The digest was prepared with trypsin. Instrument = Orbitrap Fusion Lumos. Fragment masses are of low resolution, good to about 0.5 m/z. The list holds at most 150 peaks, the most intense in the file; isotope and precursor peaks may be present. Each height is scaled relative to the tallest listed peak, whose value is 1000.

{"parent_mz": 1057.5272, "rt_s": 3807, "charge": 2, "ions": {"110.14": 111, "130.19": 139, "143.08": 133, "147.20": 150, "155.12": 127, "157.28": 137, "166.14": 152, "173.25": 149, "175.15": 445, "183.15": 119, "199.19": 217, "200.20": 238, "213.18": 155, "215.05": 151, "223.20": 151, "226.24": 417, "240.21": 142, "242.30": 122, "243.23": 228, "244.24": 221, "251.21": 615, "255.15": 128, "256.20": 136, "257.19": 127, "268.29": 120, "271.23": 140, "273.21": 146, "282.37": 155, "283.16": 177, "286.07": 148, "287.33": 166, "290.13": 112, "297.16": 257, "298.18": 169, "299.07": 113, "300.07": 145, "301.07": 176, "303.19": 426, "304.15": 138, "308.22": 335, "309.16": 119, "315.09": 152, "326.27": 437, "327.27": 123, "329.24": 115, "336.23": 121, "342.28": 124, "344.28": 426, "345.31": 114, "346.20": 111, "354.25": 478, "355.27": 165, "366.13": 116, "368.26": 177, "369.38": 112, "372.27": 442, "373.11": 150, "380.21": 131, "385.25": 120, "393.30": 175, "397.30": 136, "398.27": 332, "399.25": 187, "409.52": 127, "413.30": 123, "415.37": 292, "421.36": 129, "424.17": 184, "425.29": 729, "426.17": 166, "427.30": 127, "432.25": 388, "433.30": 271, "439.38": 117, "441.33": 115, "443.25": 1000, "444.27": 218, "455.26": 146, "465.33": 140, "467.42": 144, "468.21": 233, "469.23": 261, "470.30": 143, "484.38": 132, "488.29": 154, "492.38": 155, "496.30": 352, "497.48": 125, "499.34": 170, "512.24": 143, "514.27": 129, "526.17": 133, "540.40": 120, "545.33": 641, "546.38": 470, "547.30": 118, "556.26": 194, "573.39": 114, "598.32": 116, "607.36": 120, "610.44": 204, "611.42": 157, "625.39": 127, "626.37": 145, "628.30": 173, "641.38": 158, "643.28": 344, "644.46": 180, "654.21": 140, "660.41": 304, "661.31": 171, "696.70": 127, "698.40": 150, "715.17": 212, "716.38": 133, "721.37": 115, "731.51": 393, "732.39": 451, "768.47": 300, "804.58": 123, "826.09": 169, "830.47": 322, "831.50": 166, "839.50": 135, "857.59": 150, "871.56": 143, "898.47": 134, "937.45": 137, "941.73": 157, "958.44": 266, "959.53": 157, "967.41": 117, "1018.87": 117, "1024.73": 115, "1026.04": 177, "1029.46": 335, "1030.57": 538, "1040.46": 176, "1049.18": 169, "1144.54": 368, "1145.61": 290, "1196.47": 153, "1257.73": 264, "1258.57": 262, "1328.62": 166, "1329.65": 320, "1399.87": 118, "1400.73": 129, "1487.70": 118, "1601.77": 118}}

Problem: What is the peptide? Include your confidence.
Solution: AATAGAANSAALDAQVADIEQR, confident

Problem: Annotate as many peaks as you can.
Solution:
  175.15 y(1) +R
  303.19 y(2) +Q
  432.25 y(3) +E
  545.33 y(4) +I
  660.41 y(5) +D
  731.51 y(6) +A
  830.47 y(7) +V
  958.44 y(8) +Q
  1029.46 y(9) +A
  1144.54 y(10) +D
  1257.73 y(11) +L
  1328.62 y(12) +A
  1399.87 y(13) +A
  143.08 b(2) +AA
  315.09 b(4) +TA
  372.27 b(5) +G
  443.25 b(6) +A
  514.27 b(7) +A
  628.30 b(8) +N
  226.24 b(3)-H2O
  297.16 b(4)-H2O
  354.25 b(5)-H2O
  425.29 b(6)-H2O
  496.30 b(7)-H2O
  698.40 b(9)-NH3
  768.47 b(10)-H2O
  355.27 b(5)-H2O isotope
  373.11 b(5) isotope
  426.17 b(6)-H2O isotope
  444.27 b(6) isotope
  497.48 b(7)-H2O isotope
  661.31 y(5) isotope
  831.50 y(7) isotope
  959.53 y(8) isotope
  1145.61 y(10) isotope
  1258.57 y(11) isotope
  1400.73 y(13) isotope

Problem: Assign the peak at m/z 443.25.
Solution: You are looking at b(6) at m/z 443.25, which corresponds to the first 6 residues (AATAGA), charge 1+.

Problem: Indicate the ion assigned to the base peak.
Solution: Identity of m/z 443.25: b(6) - the first 6 residues (AATAGA), charge 1+.

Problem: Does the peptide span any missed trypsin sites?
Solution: No site was missed.

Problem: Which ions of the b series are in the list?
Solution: b2, b4, b5, b6, b7 and b8.